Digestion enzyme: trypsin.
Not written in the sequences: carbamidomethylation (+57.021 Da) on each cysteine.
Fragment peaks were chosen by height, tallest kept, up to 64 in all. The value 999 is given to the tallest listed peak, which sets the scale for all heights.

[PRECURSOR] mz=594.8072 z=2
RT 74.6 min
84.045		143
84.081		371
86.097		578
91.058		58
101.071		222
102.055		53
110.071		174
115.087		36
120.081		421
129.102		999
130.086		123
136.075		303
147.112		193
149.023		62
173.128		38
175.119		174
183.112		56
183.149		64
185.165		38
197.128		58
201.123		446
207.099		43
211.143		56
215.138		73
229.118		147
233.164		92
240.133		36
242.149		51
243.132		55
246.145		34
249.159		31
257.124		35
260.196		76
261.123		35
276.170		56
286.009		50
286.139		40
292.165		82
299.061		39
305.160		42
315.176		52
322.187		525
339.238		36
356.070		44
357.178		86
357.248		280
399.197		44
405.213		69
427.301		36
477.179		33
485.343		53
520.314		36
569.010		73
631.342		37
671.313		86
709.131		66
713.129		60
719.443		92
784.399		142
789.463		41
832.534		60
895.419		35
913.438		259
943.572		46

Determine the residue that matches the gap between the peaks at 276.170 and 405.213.
gap=129.043; residue=glutamate (E); residue mass=129.043

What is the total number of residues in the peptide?
Residues: 9.

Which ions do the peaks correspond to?
m/z 84.045: immonium E-18
m/z 84.081: immonium K-17
m/z 86.097: immonium L/I
m/z 102.055: immonium E
m/z 120.081: immonium F
m/z 136.075: immonium Y
m/z 175.119: y(1)
m/z 276.170: b(2)
m/z 305.160: y(2)-17
m/z 322.187: y(2)
m/z 405.213: b(3)
m/z 671.313: y(5)
m/z 784.399: y(6)
m/z 913.438: y(7)

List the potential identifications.
FKELYADFR (firm, 99%)

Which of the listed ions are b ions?
b2 and b3.

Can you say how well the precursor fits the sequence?
Theory gives m/z 594.8060; the error is then +2.0 ppm.

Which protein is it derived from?
ADP/ATP translocase (A0A3Q0KI71), residues 296 to 304; number of other genes with the same peptide: 1.